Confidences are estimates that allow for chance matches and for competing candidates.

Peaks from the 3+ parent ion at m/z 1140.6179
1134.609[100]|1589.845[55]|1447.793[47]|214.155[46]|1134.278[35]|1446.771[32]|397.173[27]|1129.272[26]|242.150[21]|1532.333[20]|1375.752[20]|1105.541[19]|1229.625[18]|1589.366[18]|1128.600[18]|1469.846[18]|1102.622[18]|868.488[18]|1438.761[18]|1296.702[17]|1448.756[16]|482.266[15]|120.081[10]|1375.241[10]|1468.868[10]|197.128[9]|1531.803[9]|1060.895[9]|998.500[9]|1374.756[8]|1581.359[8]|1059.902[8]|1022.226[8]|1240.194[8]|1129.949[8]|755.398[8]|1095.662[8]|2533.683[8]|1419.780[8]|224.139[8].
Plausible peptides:
1) QIDGIGSGVNFQLNNQHKFNILILYSTTRK via the M+1 peak (confidence 0.40)
2) QIDGIGSGVNFQLNNQHKFN(+0.98)ILILYSTTRK (confidence 0.25)
3) QIDGIGSGVNFQLNN(+0.98)QHKFNILILYSTTRK (confidence 0.10)
4) QIDGIGSGVNFQLN(+0.98)NQHKFNILILYSTTRK (confidence 0.05)
5) none of these (confidence 0.20)
Protein match: F-box only protein 4 (FBXO4, Q9UKT5)
Location: 213-242
Fragment annotation for the leading candidate: immonium F at 120.081, a2 at 214.155, b2-H2O at 224.139, b2 at 242.150, b4-NH3 at 397.173, y6 at 755.398, y7 at 868.488, y28(3+) at 1059.902, prec-H2O(3+) at 1134.278, prec-NH3(3+) at 1134.609, y21(2+) at 1296.702, y23(2+) at 1374.756, y25(2+) at 1446.771, b26-H2O(2+) at 1448.756, y12 at 1468.868, y27(2+) at 1531.803, y28(2+) at 1589.366

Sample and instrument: Sampled organism(s): Homo sapiens. The digest was prepared with trypsin. Note that fragmentation was by HCD.